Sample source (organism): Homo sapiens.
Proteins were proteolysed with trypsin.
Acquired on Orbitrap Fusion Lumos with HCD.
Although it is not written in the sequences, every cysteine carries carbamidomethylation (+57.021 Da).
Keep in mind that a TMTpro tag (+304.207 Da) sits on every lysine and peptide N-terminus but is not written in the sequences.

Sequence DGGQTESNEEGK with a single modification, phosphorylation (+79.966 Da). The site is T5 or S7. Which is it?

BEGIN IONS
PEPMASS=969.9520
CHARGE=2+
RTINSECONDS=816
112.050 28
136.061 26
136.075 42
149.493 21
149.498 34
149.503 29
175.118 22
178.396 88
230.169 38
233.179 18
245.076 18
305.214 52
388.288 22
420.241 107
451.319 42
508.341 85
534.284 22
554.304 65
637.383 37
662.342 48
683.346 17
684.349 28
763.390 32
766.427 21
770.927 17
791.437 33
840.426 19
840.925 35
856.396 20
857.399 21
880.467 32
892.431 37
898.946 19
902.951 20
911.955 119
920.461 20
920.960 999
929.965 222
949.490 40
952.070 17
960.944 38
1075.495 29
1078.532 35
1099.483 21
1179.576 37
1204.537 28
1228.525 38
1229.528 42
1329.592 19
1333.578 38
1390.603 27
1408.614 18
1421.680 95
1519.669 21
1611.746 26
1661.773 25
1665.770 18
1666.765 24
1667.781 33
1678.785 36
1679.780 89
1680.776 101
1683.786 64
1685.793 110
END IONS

Compatible with b5 at 763.390 and b6 at 892.431: S7. Not compatible: T5. Localized to S7: DGGQTES[Phospho]NEEGK.

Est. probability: 0.99
Peaks accounted for:
  920.960 parent-H3PO4++
  420.241 b1
  1421.680 y11-H3PO4
  508.341 y2
  305.214 tag ion
  662.342 b4
  451.319 y1
  949.490 y6-H3PO4
  960.944 parent-H2O++
  1333.578 b10-H3PO4
  637.383 y3
  892.431 b6
  1179.576 y8-H3PO4
  1078.532 y7-H3PO4
  880.467 y5
  763.390 b5
  1075.495 b8-H3PO4
  1204.537 b9-H3PO4
  1390.603 b11-H3PO4
  534.284 b3
  1519.669 y11
  766.427 y4